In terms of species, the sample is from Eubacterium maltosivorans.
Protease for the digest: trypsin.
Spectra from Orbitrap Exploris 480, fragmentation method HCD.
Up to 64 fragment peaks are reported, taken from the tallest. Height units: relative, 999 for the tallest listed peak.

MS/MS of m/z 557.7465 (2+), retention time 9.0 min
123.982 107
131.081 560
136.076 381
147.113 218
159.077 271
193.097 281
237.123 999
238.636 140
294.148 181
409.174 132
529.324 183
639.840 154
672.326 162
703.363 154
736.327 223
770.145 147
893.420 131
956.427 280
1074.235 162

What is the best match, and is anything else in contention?
SAGYNNVDM[+15.9949]K (0.99)

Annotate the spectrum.
131.081: a2; 136.076: immonium Y; 147.113: y1; 159.077: b2; 294.148: y2; 409.174: y3; 736.327: y6; 956.427: y8

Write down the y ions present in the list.
y1, y2, y3, y6 and y8.

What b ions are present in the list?
b2.

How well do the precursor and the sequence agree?
Referenced to the computed m/z of 557.7453, the error is +2.1 ppm.